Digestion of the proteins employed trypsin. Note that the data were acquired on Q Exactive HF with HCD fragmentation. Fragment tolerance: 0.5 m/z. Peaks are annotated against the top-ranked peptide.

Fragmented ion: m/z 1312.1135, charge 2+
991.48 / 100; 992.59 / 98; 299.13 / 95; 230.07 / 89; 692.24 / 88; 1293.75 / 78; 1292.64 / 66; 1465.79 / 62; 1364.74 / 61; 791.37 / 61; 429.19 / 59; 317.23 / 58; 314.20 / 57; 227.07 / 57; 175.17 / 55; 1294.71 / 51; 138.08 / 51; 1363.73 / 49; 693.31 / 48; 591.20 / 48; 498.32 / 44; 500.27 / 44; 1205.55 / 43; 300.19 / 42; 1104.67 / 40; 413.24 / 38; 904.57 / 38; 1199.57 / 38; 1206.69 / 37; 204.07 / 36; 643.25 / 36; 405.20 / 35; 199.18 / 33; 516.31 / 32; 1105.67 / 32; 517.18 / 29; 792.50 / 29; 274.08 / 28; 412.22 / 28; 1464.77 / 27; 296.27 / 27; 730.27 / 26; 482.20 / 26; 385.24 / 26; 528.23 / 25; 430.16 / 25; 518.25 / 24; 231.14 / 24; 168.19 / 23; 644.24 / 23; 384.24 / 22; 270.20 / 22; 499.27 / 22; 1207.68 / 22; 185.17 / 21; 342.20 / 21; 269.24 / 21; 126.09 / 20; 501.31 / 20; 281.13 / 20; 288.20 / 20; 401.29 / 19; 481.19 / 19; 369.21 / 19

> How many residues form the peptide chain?
25 amino acid residues.

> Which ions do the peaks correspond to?
  175.17 y1+
  405.20 y3+
  591.20 y5+
  692.24 y6+
  791.37 y7+
  904.57 y8+
  991.48 y9+
  1104.67 y10+
  1205.55 y11+
  1292.64 y12+
  1363.73 y13+
  1464.77 y14+
  230.07 b2+
  317.23 b3+
  299.13 b3-H2O+
  412.22 b4-H2O+
  413.24 b4-NH3+
  500.27 b5-NH3+
  693.31 y6+ isotope
  792.50 y7+ isotope
  1105.67 y10+ isotope
  1206.69 y11+ isotope

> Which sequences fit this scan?
DNSISPESDVDTASTISLVTGETER
How sure: almost certain
Other candidates: none close

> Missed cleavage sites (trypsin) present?
No missed sites.

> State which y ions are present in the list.
y1, y3, y5, y6, y7, y8, y9, y10, y11, y12, y13 and y14.

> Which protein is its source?
Centrosomal protein of 170 kDa (CEP170, Q5SW79), residues 926 to 950.

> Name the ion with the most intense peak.
m/z 991.48 corresponds to y9+, i.e. the last 9 residues (SLVTGETER), charge 1+.